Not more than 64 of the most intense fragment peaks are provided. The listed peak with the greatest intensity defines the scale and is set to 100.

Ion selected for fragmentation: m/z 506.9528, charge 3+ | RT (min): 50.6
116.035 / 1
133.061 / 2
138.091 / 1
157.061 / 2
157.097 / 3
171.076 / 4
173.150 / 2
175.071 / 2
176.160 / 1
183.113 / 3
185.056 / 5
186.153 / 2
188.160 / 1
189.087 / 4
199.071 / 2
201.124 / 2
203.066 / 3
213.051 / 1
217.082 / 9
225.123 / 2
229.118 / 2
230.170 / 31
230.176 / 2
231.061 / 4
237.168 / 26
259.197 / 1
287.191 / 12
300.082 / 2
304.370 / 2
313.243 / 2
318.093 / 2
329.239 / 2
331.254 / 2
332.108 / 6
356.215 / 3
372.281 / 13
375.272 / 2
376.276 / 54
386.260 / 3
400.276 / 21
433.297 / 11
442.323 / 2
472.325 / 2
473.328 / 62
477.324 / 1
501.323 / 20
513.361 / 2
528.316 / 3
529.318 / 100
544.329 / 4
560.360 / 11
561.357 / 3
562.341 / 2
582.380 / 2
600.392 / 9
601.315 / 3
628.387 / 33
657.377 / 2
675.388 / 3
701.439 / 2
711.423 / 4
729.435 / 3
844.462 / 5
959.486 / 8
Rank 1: (+229.16)-GLEVTDDSPK(+229.16) (secure, 99%)
Molecular formula: C60[13C]8H113N13[15N]2O23
Theoretical neutral mass: 1517.8343 Da
Precursor mass error: +1.5 ppm
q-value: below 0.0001
Protein: Alanine--tRNA ligase, cytoplasmic (AARS1, P49588)
Measured neutral mass: 1517.837 Da
What each peak is: 529.318 b3, 473.328 y2, 376.276 y1, 628.387 b4, 230.170 intact tag, 237.168 y2++, 400.276 b2, 501.323 a3, 372.281 a2, 287.191 b1, 560.360 y3, 217.082 int TD, 600.392 a4, 959.486 b7, 332.108 int TDD, 844.462 b6, 185.056 int DS-H2O, 231.061 int DD, 711.423 b5-H2O, 189.087 int TD-CO, 183.113 int VT-H2O, 203.066 int DS, 675.388 y4, 729.435 b5, 701.439 a5, 657.377 y4-H2O, 175.071 int DS-CO, 229.118 int EV, 201.124 int VT, 318.093 int DDS, 199.071 int TD-H2O, 300.082 int DDS-H2O, 259.197 a1

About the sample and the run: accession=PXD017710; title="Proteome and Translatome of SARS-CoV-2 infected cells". Species of origin: Homo sapiens. Recorded for this sample: run type: fraction series; material: cells; fraction: 2. Proteolysis: trypsin. MS2 spectra: HCD, acquired on Q Exactive HF.